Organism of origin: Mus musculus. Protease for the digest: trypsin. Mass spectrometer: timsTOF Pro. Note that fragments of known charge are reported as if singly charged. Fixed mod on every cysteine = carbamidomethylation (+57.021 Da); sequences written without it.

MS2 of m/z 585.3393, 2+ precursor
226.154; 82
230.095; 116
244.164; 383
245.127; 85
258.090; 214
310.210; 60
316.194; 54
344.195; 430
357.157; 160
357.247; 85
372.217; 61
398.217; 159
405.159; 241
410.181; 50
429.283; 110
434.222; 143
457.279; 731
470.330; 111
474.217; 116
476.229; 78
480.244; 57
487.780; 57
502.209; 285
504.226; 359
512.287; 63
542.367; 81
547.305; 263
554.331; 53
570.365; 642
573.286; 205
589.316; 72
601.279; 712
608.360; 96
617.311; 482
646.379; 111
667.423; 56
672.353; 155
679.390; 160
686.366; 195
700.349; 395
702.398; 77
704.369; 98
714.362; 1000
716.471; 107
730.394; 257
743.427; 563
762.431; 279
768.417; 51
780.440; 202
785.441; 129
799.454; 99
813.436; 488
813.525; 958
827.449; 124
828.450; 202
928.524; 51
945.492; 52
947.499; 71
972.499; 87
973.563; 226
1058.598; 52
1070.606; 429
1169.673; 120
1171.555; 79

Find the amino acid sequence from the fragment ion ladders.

The precursor m/z of 585.3393 at charge 2+ translates to a neutral mass of 1168.664 Da.

y series, C-terminal residue first, counted from water plus a proton (19.018):
y2 244.164: +225.146 = possibly K + P
y3 357.247: +113.083 = L/I
y4 470.330: +113.083 = L/I
y6 716.471: +246.141 = possibly F + V
y7 813.525: +97.054 = P
y8 973.563: +160.038 = C(+57.02)
y9 1070.606: +97.043 = P
Mass difference, last y ion to MH+: 99.07 = V

Start at 1.007 (a proton) and follow the b series from the N-terminus:
b? 357.157: +356.150 = a stretch of undetermined residues
b? 601.279: +244.122 = possibly F + P, or L/I + M
b? 700.349: +99.070 = V
b? 813.436: +113.087 = L/I
MH+ - H2O - last b ion: 338.22 = a stretch of undetermined residues

Across the two ladders, b 601.279 to the complement of y 716.471: 147.07 = F

The steps fix VPCPFVLL<gap 225.146>, where a mass stands for residues that they leave open. Mass does not tell L from I, so L stands for either.

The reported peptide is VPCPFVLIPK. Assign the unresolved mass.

225.146 Da is PK, whose residues add up to 225.148.
Whole peptide: calculated 1168.668 Da, measured 1168.664.

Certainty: almost certain
Fragment ions:
244.16,y2+
357.25,y3+
470.33,y4+
716.47,y6+
813.53,y7+
973.56,y8+
1070.61,y9+
357.16,b3+
601.28,b5+
700.35,b6+
813.44,b7+
226.15,y2-H2O+
573.29,a5+
672.35,a6+
785.44,a7+
1169.67,parent+
344.20,int PFV
405.16,int CPF
457.28,int PFVL
502.21,int PCPF
504.23,int CPFV
570.37,int PFVLI
714.36,int PCPFVL